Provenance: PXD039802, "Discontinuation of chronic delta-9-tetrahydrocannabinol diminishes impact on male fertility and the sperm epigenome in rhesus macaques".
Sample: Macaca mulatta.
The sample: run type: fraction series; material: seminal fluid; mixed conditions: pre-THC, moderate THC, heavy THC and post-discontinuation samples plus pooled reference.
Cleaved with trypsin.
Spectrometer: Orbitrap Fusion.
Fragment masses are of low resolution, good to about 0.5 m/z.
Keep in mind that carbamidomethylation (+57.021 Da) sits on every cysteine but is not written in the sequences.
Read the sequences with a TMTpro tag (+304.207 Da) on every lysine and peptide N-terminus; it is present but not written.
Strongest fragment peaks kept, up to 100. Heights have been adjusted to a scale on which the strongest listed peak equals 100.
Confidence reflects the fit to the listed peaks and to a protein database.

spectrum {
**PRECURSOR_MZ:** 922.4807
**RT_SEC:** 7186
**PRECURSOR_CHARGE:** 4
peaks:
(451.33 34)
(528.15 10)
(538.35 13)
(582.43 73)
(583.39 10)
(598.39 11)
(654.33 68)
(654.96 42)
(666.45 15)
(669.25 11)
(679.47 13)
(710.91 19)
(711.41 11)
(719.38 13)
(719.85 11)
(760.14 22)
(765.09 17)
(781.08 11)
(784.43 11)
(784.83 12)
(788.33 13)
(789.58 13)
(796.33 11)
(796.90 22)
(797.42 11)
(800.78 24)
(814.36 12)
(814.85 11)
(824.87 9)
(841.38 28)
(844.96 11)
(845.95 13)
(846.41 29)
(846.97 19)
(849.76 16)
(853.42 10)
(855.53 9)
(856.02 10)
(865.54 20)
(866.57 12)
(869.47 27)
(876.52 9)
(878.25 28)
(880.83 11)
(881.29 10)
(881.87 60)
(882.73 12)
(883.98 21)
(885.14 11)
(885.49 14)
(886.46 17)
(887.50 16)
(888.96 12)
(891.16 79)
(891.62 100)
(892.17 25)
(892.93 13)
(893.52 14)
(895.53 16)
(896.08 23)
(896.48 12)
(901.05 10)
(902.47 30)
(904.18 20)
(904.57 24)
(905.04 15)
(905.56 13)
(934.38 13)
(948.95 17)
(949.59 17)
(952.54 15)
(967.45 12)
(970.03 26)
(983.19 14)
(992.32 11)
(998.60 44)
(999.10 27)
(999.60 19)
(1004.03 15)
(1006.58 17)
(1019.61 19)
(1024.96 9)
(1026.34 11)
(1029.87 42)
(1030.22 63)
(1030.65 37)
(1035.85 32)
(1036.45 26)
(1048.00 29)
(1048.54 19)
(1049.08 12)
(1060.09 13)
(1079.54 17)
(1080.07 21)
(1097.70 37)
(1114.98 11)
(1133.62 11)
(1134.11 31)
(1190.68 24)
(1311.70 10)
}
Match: DGFQLSLGNALFTDLVVDVQDTFMSAM(+15.99)K
Confidence: about even, 55%
Not ruled out: DGFQLSLGNALFTDLVVDVQDTFM(+15.99)SAMK - less likely, 35%
Observed mass: 3685.894 Da
Peak identities, taking the likeliest candidate: {"b16(2+)": 998.60, "y1": 451.33, "y17(2+)": 1134.11, "y18(2+)": 1190.68, "b5": 865.54, "b6 or y14(2+)": 952.54, "b5 M+1": 866.57, "y2": 598.39, "y3": 669.25, "y21(2+)": 1311.70}